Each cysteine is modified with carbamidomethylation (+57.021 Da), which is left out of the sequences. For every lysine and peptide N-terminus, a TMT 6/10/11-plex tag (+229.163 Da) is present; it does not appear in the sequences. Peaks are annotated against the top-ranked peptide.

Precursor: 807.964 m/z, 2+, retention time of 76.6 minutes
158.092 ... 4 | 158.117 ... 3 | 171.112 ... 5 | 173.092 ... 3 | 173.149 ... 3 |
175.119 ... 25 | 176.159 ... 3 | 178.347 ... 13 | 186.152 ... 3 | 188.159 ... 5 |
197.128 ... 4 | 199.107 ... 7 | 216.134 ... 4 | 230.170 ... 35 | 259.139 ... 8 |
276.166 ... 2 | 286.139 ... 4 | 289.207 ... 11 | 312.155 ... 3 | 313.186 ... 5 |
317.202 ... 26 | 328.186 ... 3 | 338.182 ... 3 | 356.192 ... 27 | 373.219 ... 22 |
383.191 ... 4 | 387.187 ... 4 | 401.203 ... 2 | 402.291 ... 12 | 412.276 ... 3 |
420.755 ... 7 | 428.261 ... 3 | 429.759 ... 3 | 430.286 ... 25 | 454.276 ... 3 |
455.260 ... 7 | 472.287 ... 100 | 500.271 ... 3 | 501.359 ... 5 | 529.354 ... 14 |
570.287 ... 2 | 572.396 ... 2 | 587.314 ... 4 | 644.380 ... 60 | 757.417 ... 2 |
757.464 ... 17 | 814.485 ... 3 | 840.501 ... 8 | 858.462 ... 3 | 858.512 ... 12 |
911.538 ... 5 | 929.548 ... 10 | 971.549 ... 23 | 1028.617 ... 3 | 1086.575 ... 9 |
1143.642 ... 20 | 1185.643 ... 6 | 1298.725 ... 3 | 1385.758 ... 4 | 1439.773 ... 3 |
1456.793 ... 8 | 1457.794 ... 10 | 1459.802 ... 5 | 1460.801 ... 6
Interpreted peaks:
* 175.119 = y1
* 276.166 = y2
* 373.219 = y3
* 472.287 = y4
* 587.314 = y5
* 757.417 = y7
* 858.462 = y8
* 971.549 = y9
* 1086.575 = y10
* 1185.643 = y11
* 1298.725 = y12
* 317.202 = b1
* 430.286 = b2
* 529.354 = b3
* 644.380 = b4
* 757.464 = b5
* 858.512 = b6
* 929.548 = b7
* 1028.617 = b8
* 1143.642 = b9
* 158.092 = y1-NH3
* 259.139 = y2-NH3
* 356.192 = y3-NH3
* 454.276 = y4-H2O
* 455.260 = y4-NH3
* 570.287 = y5-NH3
* 412.276 = b2-H2O
* 840.501 = b6-H2O
* 911.538 = b7-H2O
* 289.207 = a1
* 402.291 = a2
* 501.359 = a3
* 171.112 = AV internal
* 173.092 = TA internal
* 197.128 = VP internal
* 199.107 = PT internal
* 286.139 = AVD internal
* 312.155 = DVP internal
* 328.186 = LVD internal
* 387.187 = TAVD internal
* 401.203 = DLTA internal
* 230.170 = cleaved tag
Peptide candidates:
1. SLVDLTAVDVPTR 99%
Modifications: only the fixed ones; Molecular formula: C68[13C]4H124N17[15N]O23; Monoisotopic mass: 1613.9191 Da; Explained intensity: 84%; Bonds covered: 12 of 12; From protein: NADH dehydrogenase [ubiquinone] iron-sulfur protein 3, mitochondrial (NDUFS3, O75489); Observed mass: 1613.913 Da

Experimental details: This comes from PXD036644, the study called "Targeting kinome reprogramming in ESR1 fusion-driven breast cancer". The study covers Homo sapiens and Mus musculus. Recorded for this sample: material: patient-derived xenograft tumor; clinical group: ER-positive breast cancer; fraction: 04. Enzymatic digestion was performed using trypsin. Fragmentation was carried out by HCD, with LTQ Orbitrap as the instrument.